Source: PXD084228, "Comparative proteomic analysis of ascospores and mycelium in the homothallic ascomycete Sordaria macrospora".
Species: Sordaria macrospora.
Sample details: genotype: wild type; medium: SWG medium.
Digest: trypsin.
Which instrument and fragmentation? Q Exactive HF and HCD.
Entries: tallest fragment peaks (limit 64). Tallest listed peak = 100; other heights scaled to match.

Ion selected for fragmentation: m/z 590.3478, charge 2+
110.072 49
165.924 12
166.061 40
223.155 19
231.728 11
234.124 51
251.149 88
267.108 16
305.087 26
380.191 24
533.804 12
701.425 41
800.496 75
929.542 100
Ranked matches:
#1 LHEVTQVVVR | probable
Modified residues: none
Monoisotopic mass: 1178.6772 Da
Precursor error: +3.3 ppm
Share of listed intensity explained: 75%
Cleavages seen: 4 of 9
Source protein: Ribonucleoside-diphosphate reductase (SMACR_07771, A0A8S8ZNK6)
Residues: 467-476
Organism: Sordaria macrospora
Neutral mass: 1178.681 Da
Stretches of unproven order: T5-R10
Annotated peaks: y6 at 701.425; y7 at 800.496; y8 at 929.542; y9(2+) at 533.804; b2 at 251.149; b3 at 380.191; a2 at 223.155; int(HE) at 267.108; H immonium at 110.072